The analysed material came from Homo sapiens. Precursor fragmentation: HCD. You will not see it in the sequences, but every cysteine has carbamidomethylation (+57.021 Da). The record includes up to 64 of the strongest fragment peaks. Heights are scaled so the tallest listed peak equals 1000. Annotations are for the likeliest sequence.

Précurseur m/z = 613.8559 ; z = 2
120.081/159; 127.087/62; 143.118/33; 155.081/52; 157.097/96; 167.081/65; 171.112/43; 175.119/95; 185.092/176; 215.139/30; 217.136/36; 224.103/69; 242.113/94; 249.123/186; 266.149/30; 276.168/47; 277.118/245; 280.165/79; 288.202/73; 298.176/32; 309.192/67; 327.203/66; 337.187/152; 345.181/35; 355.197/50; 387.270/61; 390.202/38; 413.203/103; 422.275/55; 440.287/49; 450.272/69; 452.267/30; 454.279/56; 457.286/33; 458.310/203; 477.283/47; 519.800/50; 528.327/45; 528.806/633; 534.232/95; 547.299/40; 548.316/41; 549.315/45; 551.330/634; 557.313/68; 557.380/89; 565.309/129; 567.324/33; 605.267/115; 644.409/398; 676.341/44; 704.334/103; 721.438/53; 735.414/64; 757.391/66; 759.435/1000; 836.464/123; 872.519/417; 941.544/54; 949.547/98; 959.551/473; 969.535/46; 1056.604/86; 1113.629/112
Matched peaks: y7 = 759.44; y10++ = 528.81; y9 = 959.55; y8 = 872.52; y6 = 644.41; y4 = 458.31; int PS = 185.09; b4-H2O = 337.19; y11 = 1113.63; int PSID = 413.20; int PS-CO = 157.10; y1 = 175.12; int GPS = 242.11; y5 = 557.38; y10 = 1056.60; int PSI-H2O = 280.17; y2 = 288.20; int GPS-H2O = 224.10; b5-H2O = 450.27; y11++ = 557.31; a4 = 327.20; int PS-H2O = 167.08; int GP-CO = 127.09; y3 = 387.27; y9-H2O = 941.54; int GP = 155.08; b4 = 355.20; y10-H2O++ = 519.80; b2 = 171.11; y11-H2O++ = 548.32; a2 = 143.12; int PSI = 298.18
Match: LGPSIDSVAVLR
P(correct): 0.90
Next best: nothing close
PTMs: none; Molecular formula: C54H95N15O17; Precursor error: -4.7 ppm; Explained intensity: 64%; Bonds covered: 11 of 11; Taxon: Homo sapiens; Precursor neutral mass: 1225.697 Da